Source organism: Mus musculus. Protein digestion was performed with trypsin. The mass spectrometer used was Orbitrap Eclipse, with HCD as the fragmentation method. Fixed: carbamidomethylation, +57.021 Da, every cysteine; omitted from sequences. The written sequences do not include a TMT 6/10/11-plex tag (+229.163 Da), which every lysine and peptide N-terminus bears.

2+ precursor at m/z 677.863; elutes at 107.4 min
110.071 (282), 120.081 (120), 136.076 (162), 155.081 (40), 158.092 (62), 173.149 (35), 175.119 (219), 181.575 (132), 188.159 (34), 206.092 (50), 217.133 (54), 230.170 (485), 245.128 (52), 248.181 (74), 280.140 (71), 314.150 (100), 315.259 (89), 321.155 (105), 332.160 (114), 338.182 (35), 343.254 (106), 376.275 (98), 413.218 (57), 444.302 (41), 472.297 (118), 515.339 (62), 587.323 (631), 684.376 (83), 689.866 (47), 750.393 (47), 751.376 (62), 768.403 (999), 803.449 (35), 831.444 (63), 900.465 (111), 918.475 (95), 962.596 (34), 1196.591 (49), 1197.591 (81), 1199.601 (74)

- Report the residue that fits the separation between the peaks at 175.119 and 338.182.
  The peaks are 163.063 apart, matching tyrosine (Y) with residue mass 163.063.

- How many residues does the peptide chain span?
  9 residues long.

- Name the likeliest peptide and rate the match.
  * LQ[Deamidated]DPFSVYR | 99%

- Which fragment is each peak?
  120.081 (F immonium), 136.076 (Y immonium), 158.092 (y1-NH3), 175.119 (y1), 217.133 (int PF-CO), 230.170 (tag ion), 245.128 (int PF), 314.150 (int PFS-H2O), 315.259 (a1), 321.155 (y2-NH3), 332.160 (int PFS), 338.182 (y2), 343.254 (b1), 444.302 (a2), 472.297 (b2), 587.323 (b3), 684.376 (b4), 750.393 (y6-H2O), 751.376 (y6-NH3), 768.403 (y6), 803.449 (a5), 831.444 (b5), 900.465 (b6-H2O), 918.475 (b6)